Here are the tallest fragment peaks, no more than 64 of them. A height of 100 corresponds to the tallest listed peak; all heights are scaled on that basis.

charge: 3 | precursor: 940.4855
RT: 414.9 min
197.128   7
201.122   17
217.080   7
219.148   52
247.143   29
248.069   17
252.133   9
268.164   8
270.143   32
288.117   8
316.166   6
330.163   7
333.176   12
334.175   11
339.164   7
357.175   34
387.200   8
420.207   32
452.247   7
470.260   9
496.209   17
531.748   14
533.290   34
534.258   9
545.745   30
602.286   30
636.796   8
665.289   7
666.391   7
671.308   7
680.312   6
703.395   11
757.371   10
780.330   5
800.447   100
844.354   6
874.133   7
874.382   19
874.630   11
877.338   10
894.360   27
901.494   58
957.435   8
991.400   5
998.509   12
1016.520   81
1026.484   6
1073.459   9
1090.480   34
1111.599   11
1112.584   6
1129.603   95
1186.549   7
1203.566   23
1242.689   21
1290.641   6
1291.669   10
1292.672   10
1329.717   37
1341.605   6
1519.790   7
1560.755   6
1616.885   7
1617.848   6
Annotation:
800.447 → y8
1129.603 → y11
1016.520 → y10
901.494 → y9
219.148 → a2
1329.717 → y13
1090.480 → b10
533.290 → y5
420.207 → y4
247.143 → b2
894.360 → b8
1203.566 → b11
1242.689 → y12
201.122 → int. IS
998.509 → y10-H2O
333.176 → y3
1111.599 → y11-H2O
703.395 → y7
334.175 → b3
877.338 → b8-NH3
1073.459 → b10-NH3
534.258 → b5
387.200 → b4-H2O
268.164 → int. PGI
288.117 → int. SAE
217.080 → int. DT
1186.549 → b11-NH3
330.163 → int. IDT
665.289 → b6
197.128 → int. PV
1112.584 → y11-NH3
316.166 → b3-H2O
First choice: FVSAEMDNPVISSLSIIDTPGILSGEK
How sure: very strong
Mods: none
Chemical formula: C124H203N29O43S
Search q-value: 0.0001
Protein: Uncharacterized protein (TRIADDRAFT_56433, B3RY44)
Location: 165-191
Measured neutral mass: 2818.435 Da
Residues the ladder does not order: F1-V2, A4-E5, D7-N8, P9-V10, S12-L14, G21-I22, G25-K27

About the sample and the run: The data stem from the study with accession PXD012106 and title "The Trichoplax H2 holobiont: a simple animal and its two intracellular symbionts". Sample from Trichoplax sp. H2. Recorded for this sample: material: whole animals. Proteins were proteolysed with trypsin. Tandem mass spectra were obtained on Q Exactive by means of HCD fragmentation.